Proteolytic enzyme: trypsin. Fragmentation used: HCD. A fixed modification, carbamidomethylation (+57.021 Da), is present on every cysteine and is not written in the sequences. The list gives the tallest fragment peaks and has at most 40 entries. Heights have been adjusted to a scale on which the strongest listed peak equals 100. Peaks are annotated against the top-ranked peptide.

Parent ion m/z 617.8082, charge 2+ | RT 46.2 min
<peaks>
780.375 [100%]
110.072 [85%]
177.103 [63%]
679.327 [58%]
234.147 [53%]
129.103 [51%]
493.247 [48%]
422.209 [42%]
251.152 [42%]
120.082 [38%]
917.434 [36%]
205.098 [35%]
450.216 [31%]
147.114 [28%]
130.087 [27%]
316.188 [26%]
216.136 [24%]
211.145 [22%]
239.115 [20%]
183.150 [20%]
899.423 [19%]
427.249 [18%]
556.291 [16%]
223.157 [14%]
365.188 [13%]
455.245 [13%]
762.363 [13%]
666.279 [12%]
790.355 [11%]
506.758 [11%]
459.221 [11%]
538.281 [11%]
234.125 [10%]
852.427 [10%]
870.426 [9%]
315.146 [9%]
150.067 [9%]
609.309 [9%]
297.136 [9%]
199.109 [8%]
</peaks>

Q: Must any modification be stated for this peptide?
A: None to report.

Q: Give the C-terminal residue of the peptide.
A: Lysine (K)

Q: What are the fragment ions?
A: H immonium 110.072 | F immonium 120.082 | y1-H2O 129.103 | y1-NH3 130.087 | y1 147.114 | a2 177.103 | b2 205.098 | y2-H2O 216.136 | int. LH-CO 223.157 | y2 234.147 | int. HT 239.115 | int. LH 251.152 | int. WAG 315.146 | y3 365.188 | y4 422.209 | a4 427.249 | y8-H2O^2 450.216 | b4 455.245 | y8^2 459.221 | y5 493.247 | y9-H2O^2 506.758 | b5-H2O 538.281 | b5 556.291 | y6 679.327 | y7-H2O 762.363 | y7 780.375 | b8-H2O 852.427 | b8 870.426 | y8-H2O 899.423 | y8 917.434

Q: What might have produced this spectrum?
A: GFLHTWAGMSK (prob. 99%)